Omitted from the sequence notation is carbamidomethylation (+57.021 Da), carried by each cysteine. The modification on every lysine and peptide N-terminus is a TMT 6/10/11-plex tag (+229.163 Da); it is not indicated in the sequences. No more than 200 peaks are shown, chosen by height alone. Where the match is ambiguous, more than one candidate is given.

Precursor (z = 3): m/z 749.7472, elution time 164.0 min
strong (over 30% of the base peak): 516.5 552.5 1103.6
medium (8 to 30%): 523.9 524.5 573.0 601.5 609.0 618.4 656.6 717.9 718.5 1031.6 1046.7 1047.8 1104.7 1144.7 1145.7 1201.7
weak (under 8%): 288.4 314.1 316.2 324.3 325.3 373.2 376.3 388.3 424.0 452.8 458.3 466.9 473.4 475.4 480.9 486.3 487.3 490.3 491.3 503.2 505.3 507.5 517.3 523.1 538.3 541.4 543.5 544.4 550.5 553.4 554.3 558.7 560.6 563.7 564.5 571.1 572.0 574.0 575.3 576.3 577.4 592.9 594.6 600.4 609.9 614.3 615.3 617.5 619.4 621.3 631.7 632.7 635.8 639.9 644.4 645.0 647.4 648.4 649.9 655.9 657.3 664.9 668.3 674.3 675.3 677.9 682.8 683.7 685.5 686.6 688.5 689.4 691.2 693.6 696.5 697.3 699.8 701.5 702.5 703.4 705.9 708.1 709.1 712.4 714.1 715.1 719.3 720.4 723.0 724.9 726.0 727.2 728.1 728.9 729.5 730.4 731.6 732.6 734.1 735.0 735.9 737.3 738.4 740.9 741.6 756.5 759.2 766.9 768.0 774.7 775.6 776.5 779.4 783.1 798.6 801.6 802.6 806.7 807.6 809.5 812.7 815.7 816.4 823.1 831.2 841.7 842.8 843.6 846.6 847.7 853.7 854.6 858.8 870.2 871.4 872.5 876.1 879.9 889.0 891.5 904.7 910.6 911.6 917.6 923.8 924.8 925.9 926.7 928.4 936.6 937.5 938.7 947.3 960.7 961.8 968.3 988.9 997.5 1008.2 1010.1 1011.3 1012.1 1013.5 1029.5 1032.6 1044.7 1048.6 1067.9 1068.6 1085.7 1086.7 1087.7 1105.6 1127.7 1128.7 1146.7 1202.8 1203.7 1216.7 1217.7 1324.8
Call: QFAAQANAIGPW(+31.99)IQNK (85%); something unlisted (15%)
Formula: C96[13C]8H161N25[15N]2O28 | Share of listed intensity explained: 50% | Bond coverage: 12 of 15 | Protein's organism: Mus musculus | Observed mass: 2246.220 Da
Peaks accounted for:
516.5: b_8²⁺
552.5: y_7²⁺
1103.6: y_7
1104.7: y_7 iso1
1144.7: b_9
573.0: b_9²⁺
1046.7: y_6
523.9: y_6²⁺
609.0: y_8²⁺
1031.6: b_8
618.4: y_3
1201.7: b_10
601.5: b_10²⁺
490.3: y_2
1032.6: b_8 iso1
376.3: y_1
1202.8: b_10 iso1
576.3: b_3
731.6: y_4
1216.7: y_8
775.6: b_5
701.5: y_10²⁺
1217.7: y_8 iso1
1086.7: y_7-NH3
647.4: b_4
846.6: b_6
644.4: y_9²⁺
577.4: b_3 iso1
648.4: b_4 iso1
491.3: y_2 iso1
776.5: b_5 iso1
1087.7: y_7-NH3 iso1

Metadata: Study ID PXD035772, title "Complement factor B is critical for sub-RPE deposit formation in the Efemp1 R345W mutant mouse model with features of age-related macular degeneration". The origin of the sample is Mus musculus. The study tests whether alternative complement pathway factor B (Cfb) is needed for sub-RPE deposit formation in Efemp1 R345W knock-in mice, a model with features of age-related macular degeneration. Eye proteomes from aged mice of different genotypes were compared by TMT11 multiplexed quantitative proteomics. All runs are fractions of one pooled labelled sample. Proteolytic enzyme: trypsin. Fragmentation: CID; instrument: Orbitrap Fusion Lumos. Expect fragment mass errors of up to 0.5 m/z.